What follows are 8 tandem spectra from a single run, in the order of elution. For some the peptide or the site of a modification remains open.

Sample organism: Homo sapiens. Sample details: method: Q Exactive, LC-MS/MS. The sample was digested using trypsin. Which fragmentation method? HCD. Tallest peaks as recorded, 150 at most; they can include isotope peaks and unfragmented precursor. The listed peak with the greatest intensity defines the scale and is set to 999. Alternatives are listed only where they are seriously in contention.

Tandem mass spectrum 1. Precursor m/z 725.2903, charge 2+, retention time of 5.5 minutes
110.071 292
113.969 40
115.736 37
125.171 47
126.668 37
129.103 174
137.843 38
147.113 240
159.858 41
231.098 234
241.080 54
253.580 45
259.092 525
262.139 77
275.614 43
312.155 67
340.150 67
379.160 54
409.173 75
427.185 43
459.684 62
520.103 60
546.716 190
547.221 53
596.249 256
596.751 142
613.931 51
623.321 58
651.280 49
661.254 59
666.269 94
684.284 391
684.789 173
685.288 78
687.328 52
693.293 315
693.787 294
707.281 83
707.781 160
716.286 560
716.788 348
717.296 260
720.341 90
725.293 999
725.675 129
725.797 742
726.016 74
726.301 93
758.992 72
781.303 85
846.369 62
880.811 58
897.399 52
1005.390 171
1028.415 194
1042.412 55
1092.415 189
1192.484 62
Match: EEVSSHDQEM(ox)DK, probability 0.90
Calculated monoisotopic mass: 1448.5726 Da
Order not shown by the fragments: Q8-E9
Peak identities: 147.113 y1; 262.139 y2; 409.173 y3; 666.269 y5; 781.303 y6; 459.684 y7^2; 1005.390 y8; 1092.415 y9; 546.716 y9^2; 596.249 y10^2; 259.092 b2; 129.103 y1-18; 241.080 b2-18; 340.150 b3-18; 427.185 b4-18; 231.098 a2; 693.293 parent-64^2; 716.286 parent-18^2; 725.293 parent^2; 110.071 H immonium; 547.221 y9^2 iso1; 596.751 y10^2 iso1; 716.788 parent-18^2 iso1; 717.296 parent-18^2 iso2; 725.797 parent^2 iso1; 726.301 parent^2 iso2

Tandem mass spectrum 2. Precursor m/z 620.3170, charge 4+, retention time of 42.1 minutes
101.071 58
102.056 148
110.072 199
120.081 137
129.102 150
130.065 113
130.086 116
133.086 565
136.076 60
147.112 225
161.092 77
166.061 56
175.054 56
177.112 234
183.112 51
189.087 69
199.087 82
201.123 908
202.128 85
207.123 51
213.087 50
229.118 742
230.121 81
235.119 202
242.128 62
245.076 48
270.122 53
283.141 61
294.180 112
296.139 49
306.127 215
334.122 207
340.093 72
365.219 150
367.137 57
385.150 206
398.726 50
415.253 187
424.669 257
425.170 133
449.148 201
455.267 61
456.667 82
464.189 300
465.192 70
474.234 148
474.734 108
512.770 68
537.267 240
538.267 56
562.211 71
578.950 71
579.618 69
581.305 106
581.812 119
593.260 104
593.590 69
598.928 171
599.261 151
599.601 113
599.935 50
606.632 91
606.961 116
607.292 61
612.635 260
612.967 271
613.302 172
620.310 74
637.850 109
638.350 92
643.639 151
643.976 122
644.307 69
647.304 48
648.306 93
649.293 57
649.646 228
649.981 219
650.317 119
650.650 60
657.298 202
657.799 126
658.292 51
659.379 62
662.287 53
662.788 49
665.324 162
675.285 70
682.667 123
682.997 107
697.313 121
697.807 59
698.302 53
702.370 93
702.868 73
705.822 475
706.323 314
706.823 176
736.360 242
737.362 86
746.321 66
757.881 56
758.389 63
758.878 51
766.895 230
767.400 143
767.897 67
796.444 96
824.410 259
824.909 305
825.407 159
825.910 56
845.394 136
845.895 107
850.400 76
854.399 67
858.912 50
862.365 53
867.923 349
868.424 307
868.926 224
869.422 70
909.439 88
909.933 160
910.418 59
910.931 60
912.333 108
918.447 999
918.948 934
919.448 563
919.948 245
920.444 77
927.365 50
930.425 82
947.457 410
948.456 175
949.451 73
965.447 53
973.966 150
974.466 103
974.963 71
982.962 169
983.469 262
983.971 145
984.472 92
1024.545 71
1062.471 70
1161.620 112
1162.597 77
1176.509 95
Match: (ac)-PFKVETSDEEIHDLHQRIDK, probability 0.90
Calculated monoisotopic mass: 2477.2187 Da
Order not shown by the fragments: P1-V4, Q16-D19
Peak identities: 147.112 y1; 659.379 y5; 796.444 y6; 398.726 y6^2; 455.267 y7^2; 1024.545 y8; 512.770 y8^2; 1161.620 y9; 581.305 y9^2; 637.850 y10^2; 702.370 y11^2; 766.895 y12^2; 824.410 y13^2; 867.923 y14^2; 578.950 y14^3; 918.447 y15^2; 612.635 y15^3; 982.962 y16^2; 910.418 b15^2; 129.102 y1-18; 130.086 y1-17; 757.881 y12-18^2; 758.389 y12-17^2; 858.912 y14-18^2; 909.439 y15-18^2; 909.933 y15-17^2; 973.966 y16-18^2; 965.447 b16-18^2; 620.310 parent^4; 101.071 Q immonium; 102.056 E immonium; 110.072 H immonium; 120.081 F immonium; 581.812 y9^2 iso1; 612.967 y15^3 iso1; 613.302 y15^3 iso2; 638.350 y10^2 iso1; 702.868 y11^2 iso1; 767.400 y12^2 iso1; 767.897 y12^2 iso2; 824.909 y13^2 iso1; 825.407 y13^2 iso2; 825.910 y13^2 iso3; 868.424 y14^2 iso1; 868.926 y14^2 iso2; 869.422 y14^2 iso3; 918.948 y15^2 iso1; 919.448 y15^2 iso2; 919.948 y15^2 iso3; 974.466 y16-18^2 iso1; 974.963 y16-18^2 iso2; 983.469 y16^2 iso1; 983.971 y16^2 iso2; 984.472 y16^2 iso3

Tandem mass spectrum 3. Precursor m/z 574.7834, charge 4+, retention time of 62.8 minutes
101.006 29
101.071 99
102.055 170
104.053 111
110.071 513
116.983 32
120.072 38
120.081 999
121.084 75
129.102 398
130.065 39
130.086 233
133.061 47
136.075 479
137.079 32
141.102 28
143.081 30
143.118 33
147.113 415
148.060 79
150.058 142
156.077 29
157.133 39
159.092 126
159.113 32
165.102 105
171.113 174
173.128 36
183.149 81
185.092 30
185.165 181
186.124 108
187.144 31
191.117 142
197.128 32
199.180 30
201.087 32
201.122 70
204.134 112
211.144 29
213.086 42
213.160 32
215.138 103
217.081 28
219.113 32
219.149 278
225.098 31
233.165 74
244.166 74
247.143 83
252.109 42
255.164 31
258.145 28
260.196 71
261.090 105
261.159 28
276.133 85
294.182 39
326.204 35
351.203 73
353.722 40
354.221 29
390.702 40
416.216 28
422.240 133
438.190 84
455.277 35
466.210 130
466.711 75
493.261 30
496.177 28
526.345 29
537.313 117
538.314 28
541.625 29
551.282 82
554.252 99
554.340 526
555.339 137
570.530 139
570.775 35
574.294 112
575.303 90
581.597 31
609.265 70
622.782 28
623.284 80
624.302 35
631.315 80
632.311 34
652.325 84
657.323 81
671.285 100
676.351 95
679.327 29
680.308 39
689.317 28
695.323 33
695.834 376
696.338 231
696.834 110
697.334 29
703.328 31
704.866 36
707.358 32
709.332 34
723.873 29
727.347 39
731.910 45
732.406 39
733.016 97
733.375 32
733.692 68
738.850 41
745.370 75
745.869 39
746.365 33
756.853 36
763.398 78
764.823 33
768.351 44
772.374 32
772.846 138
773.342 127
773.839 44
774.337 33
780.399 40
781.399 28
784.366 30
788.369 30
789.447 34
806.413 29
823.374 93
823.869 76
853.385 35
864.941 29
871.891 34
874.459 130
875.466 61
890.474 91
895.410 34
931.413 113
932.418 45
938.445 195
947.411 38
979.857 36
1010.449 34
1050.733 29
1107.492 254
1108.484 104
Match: VARLNPTWNHPDQDTEAGFK, probability 0.99
Calculated monoisotopic mass: 2295.1032 Da
Order not shown by the fragments: R3-N5, W8-N9, Q13-D14
Peak identities: 147.113 y1; 294.182 y2; 351.203 y3; 422.240 y4; 551.282 y5; 652.325 y6; 895.410 y8; 1010.449 y9; 1107.492 y10; 554.252 y10^2; 622.782 y11^2; 772.846 y13^2; 823.374 y14^2; 871.891 y15^2; 581.597 y15^3; 709.332 y18^3; 733.016 y19^3; 171.113 b2; 554.340 b5; 326.204 b6^2; 129.102 y1-18; 130.086 y1-17; 671.285 y12-17^2; 537.313 b5-17; 143.118 a2; 526.345 a5; 570.530 parent-17^4; 185.092 internal PD-28; 201.087 internal EA; 213.086 internal PD; 217.081 internal DT; 252.109 internal NH; 276.133 internal AGF; 438.190 internal WNH; 101.071 Q immonium; 102.055 E immonium; 110.071 H immonium; 120.081 F immonium; 159.092 W immonium; 121.084 F immonium iso1; 538.314 b5-17 iso1; 555.339 b5 iso1; 570.775 parent-17^4 iso1; 773.342 y13^2 iso1; 773.839 y13^2 iso2; 774.337 y13^2 iso3; 823.869 y14^2 iso1

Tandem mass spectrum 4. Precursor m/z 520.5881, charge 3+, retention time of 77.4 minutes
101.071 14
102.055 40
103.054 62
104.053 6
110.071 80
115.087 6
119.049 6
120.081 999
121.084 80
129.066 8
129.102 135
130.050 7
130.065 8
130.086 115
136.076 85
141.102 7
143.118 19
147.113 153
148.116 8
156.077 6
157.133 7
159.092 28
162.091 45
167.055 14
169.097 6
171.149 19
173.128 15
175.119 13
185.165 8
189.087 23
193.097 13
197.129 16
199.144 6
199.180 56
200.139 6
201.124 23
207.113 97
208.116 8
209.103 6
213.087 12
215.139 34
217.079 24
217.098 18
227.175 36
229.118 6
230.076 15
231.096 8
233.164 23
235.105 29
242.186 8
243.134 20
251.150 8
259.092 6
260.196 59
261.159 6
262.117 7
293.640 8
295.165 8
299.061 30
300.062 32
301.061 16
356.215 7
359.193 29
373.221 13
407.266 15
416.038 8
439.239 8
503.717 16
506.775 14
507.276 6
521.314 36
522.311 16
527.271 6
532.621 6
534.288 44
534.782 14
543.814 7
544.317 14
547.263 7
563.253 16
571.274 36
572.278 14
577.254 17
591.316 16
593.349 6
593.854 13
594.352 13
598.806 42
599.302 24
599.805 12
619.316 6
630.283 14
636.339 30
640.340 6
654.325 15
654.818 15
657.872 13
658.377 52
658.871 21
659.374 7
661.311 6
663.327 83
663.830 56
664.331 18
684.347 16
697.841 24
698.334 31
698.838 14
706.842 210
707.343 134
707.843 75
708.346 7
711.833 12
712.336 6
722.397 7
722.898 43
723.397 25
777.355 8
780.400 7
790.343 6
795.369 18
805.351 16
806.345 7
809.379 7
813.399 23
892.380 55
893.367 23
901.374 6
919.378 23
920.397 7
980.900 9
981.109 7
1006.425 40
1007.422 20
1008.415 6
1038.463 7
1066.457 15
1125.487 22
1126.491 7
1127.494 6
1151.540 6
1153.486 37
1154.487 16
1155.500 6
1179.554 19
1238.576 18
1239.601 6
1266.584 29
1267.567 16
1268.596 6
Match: FSEEQRFNN(deam)FLK, probability 0.65; else FSEEQRFN(deam)NFLK, probability 0.30
Peak identities (best match): 147.113 y1; 260.196 y2; 407.266 y3; 636.339 y5; 534.288 y8^2; 598.806 y9^2; 663.327 y10^2; 706.842 y11^2; 235.105 b2; 777.355 b6; 1038.463 b8; 1153.486 b9; 577.254 b9^2; 129.102 y1-18; 130.086 y1-17; 242.186 y2-18; 619.316 y5-17; 654.325 y10-18^2; 654.818 y10-17^2; 697.841 y11-18^2; 698.334 y11-17^2; 217.098 b2-18; 207.113 a2; 230.076 internal NN(deam); 231.096 internal EE-28; 233.164 internal FL-28; 259.092 internal EE; 261.159 internal FL; 262.117 internal FN; 101.071 Q immonium; 102.055 E immonium; 120.081 F immonium; 121.084 F immonium iso1; 148.116 y1 iso1; 208.116 a2 iso1; 663.830 y10^2 iso1; 664.331 y10^2 iso2; 698.838 y11-17^2 iso1; 707.343 y11^2 iso1; 707.843 y11^2 iso2; 708.346 y11^2 iso3; 1154.487 b9 iso1; 1155.500 b9 iso2

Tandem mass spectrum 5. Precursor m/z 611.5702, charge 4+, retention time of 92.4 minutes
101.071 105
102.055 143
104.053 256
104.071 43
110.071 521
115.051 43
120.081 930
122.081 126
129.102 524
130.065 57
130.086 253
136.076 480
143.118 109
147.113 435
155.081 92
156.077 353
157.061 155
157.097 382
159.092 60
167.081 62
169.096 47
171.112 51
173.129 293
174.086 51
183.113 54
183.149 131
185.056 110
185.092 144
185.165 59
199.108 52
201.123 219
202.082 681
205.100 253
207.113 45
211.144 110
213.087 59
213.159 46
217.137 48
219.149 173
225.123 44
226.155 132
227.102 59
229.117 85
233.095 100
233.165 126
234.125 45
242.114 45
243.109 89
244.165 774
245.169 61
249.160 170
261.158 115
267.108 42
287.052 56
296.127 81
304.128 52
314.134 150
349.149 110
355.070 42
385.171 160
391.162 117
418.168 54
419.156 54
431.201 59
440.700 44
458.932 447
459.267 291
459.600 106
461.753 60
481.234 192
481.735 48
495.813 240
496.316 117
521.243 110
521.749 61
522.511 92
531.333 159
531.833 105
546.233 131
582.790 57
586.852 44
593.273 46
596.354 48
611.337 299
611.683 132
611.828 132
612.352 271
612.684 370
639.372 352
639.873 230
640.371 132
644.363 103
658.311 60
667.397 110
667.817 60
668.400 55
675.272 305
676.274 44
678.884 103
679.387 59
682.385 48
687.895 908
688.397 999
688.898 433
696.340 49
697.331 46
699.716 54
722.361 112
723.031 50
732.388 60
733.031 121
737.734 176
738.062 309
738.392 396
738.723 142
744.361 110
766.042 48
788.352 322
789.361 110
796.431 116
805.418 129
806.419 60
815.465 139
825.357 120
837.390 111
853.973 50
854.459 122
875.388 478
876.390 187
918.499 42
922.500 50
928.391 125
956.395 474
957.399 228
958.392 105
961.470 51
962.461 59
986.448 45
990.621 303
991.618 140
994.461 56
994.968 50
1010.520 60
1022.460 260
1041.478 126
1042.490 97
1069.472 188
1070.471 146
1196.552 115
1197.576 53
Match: TMDYRGTMIPSEAPLLHRQVK, probability 0.90
Calculated monoisotopic mass: 2442.2512 Da
Order not shown by the fragments: T1-M2, D3-T7, S11-E12, P14-L16, H17-V20
Peak identities: 147.113 y1; 667.397 y5; 990.621 y8; 495.813 y8^2; 531.333 y9^2; 639.372 y11^2; 687.895 y12^2; 458.932 y12^3; 737.734 y19^3; 233.095 b2; 825.357 b7; 956.395 b8; 1069.472 b9; 129.102 y1-18; 130.086 y1-17; 586.852 y10-18^2; 678.884 y12-18^2; 205.100 a2; 1041.478 a9; 314.134 internal PSE; 385.171 internal PSEA; 101.071 Q immonium; 102.055 E immonium; 104.053 M immonium; 110.071 H immonium; 136.076 Y immonium; 459.267 y12^3 iso1; 459.600 y12^3 iso2; 496.316 y8^2 iso1; 531.833 y9^2 iso1; 639.873 y11^2 iso1; 640.371 y11^2 iso2; 668.400 y5 iso1; 679.387 y12-18^2 iso1; 688.397 y12^2 iso1; 688.898 y12^2 iso2; 957.399 b8 iso1; 991.618 y8 iso1; 1042.490 a9 iso1; 1070.471 b9 iso1

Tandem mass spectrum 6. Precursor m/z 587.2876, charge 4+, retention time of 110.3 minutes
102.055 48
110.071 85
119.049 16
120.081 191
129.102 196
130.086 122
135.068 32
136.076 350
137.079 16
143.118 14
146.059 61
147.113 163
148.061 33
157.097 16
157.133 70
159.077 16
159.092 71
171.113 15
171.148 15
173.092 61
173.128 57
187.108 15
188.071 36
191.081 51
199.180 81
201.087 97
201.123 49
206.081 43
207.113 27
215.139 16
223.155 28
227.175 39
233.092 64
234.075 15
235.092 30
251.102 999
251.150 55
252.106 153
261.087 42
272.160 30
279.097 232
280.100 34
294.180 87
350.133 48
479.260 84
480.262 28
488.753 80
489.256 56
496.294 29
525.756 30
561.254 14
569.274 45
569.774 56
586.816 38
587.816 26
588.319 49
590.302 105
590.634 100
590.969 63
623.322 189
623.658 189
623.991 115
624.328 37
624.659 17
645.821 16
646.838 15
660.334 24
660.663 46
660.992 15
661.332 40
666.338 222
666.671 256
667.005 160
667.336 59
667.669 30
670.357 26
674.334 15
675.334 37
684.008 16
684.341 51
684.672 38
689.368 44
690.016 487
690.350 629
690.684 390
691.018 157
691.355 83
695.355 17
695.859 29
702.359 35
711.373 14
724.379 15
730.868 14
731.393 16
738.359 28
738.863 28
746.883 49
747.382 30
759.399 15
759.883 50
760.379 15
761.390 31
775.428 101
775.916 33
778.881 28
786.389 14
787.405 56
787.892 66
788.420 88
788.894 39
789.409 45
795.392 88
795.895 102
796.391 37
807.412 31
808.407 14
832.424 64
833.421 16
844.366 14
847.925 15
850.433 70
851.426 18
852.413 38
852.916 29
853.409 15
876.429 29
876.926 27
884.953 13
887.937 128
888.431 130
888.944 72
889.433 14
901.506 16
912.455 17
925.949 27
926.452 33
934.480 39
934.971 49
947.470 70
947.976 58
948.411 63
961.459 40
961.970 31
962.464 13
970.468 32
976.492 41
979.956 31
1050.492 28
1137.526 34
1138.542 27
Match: DYAEVGRVGYVSGWGRN(deam)ANFK, probability 0.85; else DYAEVGRVGYVSGWGRNAN(deam)FK, probability 0.10
Calculated monoisotopic mass: 2345.1189 Da
Order not shown by the fragments: D1-Y2, G6-V11, G13-W14, G15-N17, A18-N19
Peak identities (best match): 147.113 y1; 294.180 y2; 479.260 y4; 807.412 y7; 525.756 y9^2; 569.274 y10^2; 884.953 y16^2; 590.302 y16^3; 934.480 y17^2; 623.322 y17^3; 666.338 y18^3; 690.016 y19^3; 279.097 b2; 350.133 b3; 129.102 y1-18; 130.086 y1-17; 847.925 y15-17^2; 876.429 y16-17^2; 261.087 b2-18; 251.102 a2; 157.097 internal VG; 173.092 internal AE-28; 187.108 internal VS; 201.087 internal AE; 102.055 E immonium; 120.081 F immonium; 136.076 Y immonium; 159.092 W immonium; 137.079 Y immonium iso1; 252.106 a2 iso1; 280.100 b2 iso1; 480.262 y4 iso1; 569.774 y10^2 iso1; 590.634 y16^3 iso1; 590.969 y16^3 iso2; 623.658 y17^3 iso1; 623.991 y17^3 iso2; 624.328 y17^3 iso3; 666.671 y18^3 iso1; 667.005 y18^3 iso2; 667.336 y18^3 iso3; 690.350 y19^3 iso1; 690.684 y19^3 iso2; 691.018 y19^3 iso3; 876.926 y16-17^2 iso1

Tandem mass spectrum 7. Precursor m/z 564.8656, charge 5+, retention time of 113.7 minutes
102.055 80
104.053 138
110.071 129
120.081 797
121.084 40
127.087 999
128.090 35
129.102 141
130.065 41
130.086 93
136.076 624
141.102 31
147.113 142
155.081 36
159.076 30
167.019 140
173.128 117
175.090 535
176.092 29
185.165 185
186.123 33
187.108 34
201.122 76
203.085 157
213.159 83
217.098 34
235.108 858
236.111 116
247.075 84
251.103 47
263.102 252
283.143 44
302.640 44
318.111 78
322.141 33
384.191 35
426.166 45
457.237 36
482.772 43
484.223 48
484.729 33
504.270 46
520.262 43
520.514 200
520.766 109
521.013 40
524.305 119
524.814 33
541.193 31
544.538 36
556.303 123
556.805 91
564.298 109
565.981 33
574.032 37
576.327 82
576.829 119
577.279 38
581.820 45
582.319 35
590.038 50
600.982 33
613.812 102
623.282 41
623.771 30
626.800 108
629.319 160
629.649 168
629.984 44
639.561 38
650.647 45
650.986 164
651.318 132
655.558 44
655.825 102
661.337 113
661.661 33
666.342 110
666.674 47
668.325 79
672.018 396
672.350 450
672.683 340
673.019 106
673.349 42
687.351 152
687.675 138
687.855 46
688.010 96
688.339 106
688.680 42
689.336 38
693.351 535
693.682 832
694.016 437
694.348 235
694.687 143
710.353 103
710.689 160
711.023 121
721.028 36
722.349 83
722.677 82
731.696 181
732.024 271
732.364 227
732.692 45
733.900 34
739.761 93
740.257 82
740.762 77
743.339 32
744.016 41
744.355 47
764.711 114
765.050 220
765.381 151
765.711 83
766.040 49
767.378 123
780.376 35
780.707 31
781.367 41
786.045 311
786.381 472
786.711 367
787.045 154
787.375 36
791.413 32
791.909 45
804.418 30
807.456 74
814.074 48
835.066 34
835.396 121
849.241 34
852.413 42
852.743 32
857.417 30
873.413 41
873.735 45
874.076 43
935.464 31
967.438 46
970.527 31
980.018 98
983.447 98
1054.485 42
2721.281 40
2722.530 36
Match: AMDFYDPARHNEFDFISGTRM(ox)RK, probability 0.90
Calculated monoisotopic mass: 2819.2908 Da
Order not shown by the fragments: A1-M2, P7-E12, I16-R22
Peak identities: 147.113 y1; 482.772 y8^2; 556.303 y9^2; 613.812 y10^2; 687.351 y11^2; 693.351 y17^3; 731.696 y18^3; 786.045 y19^3; 835.066 y20^3; 873.413 y21^3; 203.085 b2; 318.111 b3; 129.102 y1-18; 130.086 y1-17; 524.305 y9-64^2; 581.820 y10-64^2; 175.090 a2; 426.166 internal DFY; 541.193 internal DFYD; 102.055 E immonium; 104.053 M immonium; 110.071 H immonium; 120.081 F immonium; 136.076 Y immonium; 121.084 F immonium iso1; 176.092 a2 iso1; 556.805 y9^2 iso1; 582.319 y10-64^2 iso1; 687.855 y11^2 iso1; 693.682 y17^3 iso1; 694.016 y17^3 iso2; 694.348 y17^3 iso3; 732.024 y18^3 iso1; 732.364 y18^3 iso2; 732.692 y18^3 iso3; 786.381 y19^3 iso1; 786.711 y19^3 iso2; 787.045 y19^3 iso3

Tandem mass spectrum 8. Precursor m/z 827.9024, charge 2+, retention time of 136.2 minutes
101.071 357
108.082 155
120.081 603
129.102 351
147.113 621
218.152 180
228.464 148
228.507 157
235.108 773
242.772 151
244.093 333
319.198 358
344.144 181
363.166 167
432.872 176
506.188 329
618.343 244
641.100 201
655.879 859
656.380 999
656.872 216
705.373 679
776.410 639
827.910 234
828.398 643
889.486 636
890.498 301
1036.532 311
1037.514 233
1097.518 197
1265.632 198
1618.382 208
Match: DFQDLM(ox)LASGELTAK, probability 0.99
Calculated monoisotopic mass: 1653.7920 Da
Order not shown by the fragments: D1-D4, G10-L12
Peak identities: 147.113 y1; 218.152 y2; 319.198 y3; 618.343 y6; 705.373 y7; 776.410 y8; 889.486 y9; 1036.532 y10; 506.188 b4; 129.102 y1-18; 235.108 a2; 363.166 a3; 244.093 internal QD; 101.071 Q immonium; 120.081 F immonium